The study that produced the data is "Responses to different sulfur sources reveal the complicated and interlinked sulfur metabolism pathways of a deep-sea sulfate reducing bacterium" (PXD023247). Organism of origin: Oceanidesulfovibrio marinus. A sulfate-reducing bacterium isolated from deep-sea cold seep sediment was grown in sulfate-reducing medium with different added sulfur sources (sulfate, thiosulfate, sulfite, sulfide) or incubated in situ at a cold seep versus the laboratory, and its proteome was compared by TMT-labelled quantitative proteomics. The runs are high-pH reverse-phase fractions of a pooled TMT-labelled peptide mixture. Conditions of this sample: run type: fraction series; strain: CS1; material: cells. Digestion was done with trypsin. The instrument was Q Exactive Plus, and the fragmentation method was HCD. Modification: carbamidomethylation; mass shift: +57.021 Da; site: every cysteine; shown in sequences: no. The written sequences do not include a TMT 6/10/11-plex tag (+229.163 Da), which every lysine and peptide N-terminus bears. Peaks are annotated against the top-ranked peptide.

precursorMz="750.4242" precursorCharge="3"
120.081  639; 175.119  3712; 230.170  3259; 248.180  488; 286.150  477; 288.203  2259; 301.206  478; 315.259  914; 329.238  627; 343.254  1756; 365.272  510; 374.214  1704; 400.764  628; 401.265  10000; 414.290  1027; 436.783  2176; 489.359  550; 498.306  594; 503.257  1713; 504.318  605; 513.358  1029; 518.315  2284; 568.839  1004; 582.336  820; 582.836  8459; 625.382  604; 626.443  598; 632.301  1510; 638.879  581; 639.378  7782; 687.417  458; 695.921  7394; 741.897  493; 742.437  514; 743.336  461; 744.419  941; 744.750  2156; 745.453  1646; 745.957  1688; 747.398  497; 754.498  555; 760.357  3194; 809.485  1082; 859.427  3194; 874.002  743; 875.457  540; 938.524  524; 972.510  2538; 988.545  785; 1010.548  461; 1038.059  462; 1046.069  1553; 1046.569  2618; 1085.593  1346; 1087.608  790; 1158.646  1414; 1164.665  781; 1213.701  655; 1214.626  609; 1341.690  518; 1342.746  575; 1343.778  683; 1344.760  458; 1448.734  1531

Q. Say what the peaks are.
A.
| m/z | ion |
|---|---|
| 175.119 | y1 +R |
| 374.214 | y3 +AQ |
| 503.257 | y4 +E |
| 632.301 | y5 +E |
| 760.357 | y6 +Q |
| 859.427 | y7 +V |
| 972.510 | y8 +L |
| 1085.593 | y9 +I |
| 1214.626 | y10 +E |
| 1448.734 | y12 +AY |
| 329.238 | b1 +V |
| 401.265 | b3++ +KD |
| 436.783 | b4++ +A |
| 518.315 | b5++ +Y |
| 1164.665 | b6 +E |
| 582.836 | b6++ |
| 639.378 | b7++ +I |
| 695.921 | b8++ +L |
| 745.453 | b9++ +V |
| 809.485 | b10++ +Q |
| 874.002 | b11++ +E |
| 938.524 | b12++ +E |
| 286.150 | y2-NH3 |
| 743.336 | y6-NH3 |
| 744.419 | precursor-H2O+++ |
| 744.750 | precursor-NH3+++ |
| 230.170 | whole tag |
| 745.957 | b9++ isotope |

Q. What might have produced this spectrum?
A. VKDAYEILVQEEAQR
Reliability: near certain
Probable second peptide in the scan: IAVIQSTAAELR/2 at m/z 750.95, with y2 288.203, b2 414.290, b3 513.358, b4 626.443, y7 747.398, b5 754.498, y8 875.457, y9 988.545, y10 1087.608, y11 1158.646, b10 1213.701